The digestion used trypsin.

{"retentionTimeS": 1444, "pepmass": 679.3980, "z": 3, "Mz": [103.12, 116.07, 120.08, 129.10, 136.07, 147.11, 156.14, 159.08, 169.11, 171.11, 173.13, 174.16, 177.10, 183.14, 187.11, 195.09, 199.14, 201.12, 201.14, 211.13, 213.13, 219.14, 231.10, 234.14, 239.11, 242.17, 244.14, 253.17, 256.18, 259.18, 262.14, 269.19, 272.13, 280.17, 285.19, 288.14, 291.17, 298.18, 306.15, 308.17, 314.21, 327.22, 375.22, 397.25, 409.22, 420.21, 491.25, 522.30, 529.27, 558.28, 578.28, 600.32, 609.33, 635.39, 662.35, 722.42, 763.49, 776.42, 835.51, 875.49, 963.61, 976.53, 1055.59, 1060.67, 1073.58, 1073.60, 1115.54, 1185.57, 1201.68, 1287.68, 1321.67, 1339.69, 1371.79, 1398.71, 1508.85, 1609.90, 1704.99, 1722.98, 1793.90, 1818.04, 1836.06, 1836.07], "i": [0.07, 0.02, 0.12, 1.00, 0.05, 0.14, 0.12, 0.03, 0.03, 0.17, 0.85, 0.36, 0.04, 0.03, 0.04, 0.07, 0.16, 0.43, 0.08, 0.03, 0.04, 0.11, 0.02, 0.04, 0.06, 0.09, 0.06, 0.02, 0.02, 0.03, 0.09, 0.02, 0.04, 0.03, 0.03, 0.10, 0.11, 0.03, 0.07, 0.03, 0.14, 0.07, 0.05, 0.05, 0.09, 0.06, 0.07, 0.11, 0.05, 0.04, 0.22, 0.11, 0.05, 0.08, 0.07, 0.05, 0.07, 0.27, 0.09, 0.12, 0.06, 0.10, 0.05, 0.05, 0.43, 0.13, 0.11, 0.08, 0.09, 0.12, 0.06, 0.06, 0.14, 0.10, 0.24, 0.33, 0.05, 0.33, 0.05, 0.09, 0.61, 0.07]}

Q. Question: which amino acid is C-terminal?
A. Lysine, i.e. K.

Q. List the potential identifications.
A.
- TVIITHGLKPTVVVSAEGSK (almost certain)

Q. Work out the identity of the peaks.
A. y1-18 129.10, a2 173.13, int VS 187.11, int HG 195.09, int VV 199.14, b2 201.12, int TH 239.11, int PTV-18 280.17, y3 291.17, int PTV 298.18, int HGL 308.17, b3 314.21, int PTVV 397.25, y4 420.21, y5 491.25, y6 578.28, b7 722.42, y8 776.42, b8 835.51, y9 875.49, b9 963.61, y10 976.53, y11-18 1055.59, y11 1073.58, y12 1201.68, y14 1371.79, y15 1508.85, y16 1609.90, y17 1722.98, y18-18 1818.04, y18 1836.06

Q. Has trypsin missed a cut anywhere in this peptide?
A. Zero missed sites.

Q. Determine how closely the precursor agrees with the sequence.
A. Computed m/z 679.3965, giving +2.2 ppm error.